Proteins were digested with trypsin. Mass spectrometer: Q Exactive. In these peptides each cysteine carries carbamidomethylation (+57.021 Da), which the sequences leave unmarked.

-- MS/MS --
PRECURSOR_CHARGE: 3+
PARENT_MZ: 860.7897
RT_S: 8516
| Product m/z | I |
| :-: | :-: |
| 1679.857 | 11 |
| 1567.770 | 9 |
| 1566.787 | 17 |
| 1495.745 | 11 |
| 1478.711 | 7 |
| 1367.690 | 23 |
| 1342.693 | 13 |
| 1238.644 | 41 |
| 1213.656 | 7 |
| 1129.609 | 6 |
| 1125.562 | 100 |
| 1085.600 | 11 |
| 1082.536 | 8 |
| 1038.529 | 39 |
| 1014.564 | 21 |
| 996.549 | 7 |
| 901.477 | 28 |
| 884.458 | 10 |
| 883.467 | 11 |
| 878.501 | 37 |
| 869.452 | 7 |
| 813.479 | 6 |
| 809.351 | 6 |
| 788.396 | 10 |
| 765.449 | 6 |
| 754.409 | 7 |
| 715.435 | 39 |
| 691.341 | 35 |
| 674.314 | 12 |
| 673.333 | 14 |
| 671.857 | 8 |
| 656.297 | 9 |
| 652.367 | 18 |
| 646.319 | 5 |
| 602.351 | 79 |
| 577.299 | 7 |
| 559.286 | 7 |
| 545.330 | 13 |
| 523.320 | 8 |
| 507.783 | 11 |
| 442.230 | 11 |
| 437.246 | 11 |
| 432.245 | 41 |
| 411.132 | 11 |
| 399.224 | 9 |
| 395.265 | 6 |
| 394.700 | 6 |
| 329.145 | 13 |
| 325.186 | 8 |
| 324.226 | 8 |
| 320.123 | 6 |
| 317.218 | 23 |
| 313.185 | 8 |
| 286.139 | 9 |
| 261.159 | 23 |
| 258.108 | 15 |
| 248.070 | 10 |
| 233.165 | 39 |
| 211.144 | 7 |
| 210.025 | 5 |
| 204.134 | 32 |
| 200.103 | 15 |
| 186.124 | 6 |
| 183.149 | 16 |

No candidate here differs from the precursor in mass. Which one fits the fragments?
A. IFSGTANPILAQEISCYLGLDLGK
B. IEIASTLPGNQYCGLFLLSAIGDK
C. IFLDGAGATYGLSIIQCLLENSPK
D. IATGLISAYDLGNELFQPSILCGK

A, i.e. IFSGTANPILAQEISCYLGLDLGK. For the b and y ions, the match counts are 23 for A, 2 for B, 1 for C and 1 for D.

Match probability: 90%
Peaks accounted for: 183.15 = internal PI-CO, 186.12 = y2-H2O, 200.10 = internal AQ, 204.13 = y2, 211.14 = internal PI, 233.17 = a2, 248.07 = internal SC, 258.11 = internal QE, 261.16 = b2, 286.14 = internal GLD, 313.19 = internal LAQ, 317.22 = y3, 324.23 = internal PIL, 325.19 = internal NPI, 329.15 = internal AQE, 395.27 = internal PILA, 399.22 = internal LGLD, 411.13 = internal SCY, 432.25 = y4, 442.23 = internal LAQE, 523.32 = internal PILAQ, 545.33 = y5, 559.29 = b6-H2O, 577.30 = b6, 602.35 = y6, 652.37 = internal PILAQE, 673.33 = b7-H2O, 674.31 = b7-NH3, 691.34 = b7, 715.44 = y7, 788.40 = b8, 878.50 = y8, 883.47 = b9-H2O, 884.46 = b9-NH3, 901.48 = b9, 996.55 = b10-H2O, 1014.56 = b10, 1038.53 = y9, 1085.60 = b11, 1125.56 = y10, 1213.66 = b12, 1238.64 = y11, 1342.69 = b13, 1367.69 = y12, 1478.71 = y13-NH3, 1495.75 = y13, 1566.79 = y14, 1679.86 = y15